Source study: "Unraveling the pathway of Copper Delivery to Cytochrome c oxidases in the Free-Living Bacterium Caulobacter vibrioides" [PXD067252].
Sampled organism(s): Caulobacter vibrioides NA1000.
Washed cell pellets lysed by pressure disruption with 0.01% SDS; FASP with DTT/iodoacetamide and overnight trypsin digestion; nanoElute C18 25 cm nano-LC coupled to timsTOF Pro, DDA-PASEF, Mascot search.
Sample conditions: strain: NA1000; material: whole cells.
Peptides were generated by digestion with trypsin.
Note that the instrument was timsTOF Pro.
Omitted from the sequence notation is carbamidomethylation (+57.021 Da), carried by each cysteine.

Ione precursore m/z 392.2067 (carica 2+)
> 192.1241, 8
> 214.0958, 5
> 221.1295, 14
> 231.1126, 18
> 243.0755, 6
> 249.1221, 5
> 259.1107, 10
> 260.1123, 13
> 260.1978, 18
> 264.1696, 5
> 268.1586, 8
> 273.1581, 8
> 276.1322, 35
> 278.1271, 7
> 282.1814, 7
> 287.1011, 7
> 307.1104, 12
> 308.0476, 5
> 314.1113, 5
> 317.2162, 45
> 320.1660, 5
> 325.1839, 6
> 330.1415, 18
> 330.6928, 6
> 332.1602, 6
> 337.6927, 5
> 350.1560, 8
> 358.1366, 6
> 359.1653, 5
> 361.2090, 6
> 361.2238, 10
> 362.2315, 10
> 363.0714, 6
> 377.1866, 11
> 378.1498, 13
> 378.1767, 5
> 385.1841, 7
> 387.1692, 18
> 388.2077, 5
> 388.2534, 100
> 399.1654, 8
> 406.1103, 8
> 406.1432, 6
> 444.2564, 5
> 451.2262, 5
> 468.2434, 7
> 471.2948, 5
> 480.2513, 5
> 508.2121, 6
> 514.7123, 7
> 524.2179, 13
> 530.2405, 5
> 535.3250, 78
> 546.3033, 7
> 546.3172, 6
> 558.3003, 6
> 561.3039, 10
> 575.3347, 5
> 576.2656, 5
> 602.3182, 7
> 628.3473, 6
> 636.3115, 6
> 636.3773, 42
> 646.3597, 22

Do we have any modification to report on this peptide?
Yes, it bears oxidation on M1.

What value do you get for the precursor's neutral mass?
782.399 Da, the result of (m/z minus 1.00728) times 2.

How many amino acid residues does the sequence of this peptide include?
A total of 7 residues.

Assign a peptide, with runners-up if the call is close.
M[Oxidation]TFAGIK (prob. 0.99)

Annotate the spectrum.
y2 = 260.1978, y3 = 317.2162, y4 = 388.2534, y5 = 535.3250, y6 = 636.3773, b5 = 524.2179, b3-CH4SO = 332.1602, b3-H2O = 378.1498, int(FAG) = 276.1322

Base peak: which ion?
The m/z 388.2534 peak is y4, meaning the last 4 residues (AGIK), charge 1+.

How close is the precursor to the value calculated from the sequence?
The theoretical m/z is 392.2071, which gives an error of -1.0 ppm.

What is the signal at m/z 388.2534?
The ion at m/z 388.2534 is y4, corresponding to the last 4 residues (AGIK), charge 1+.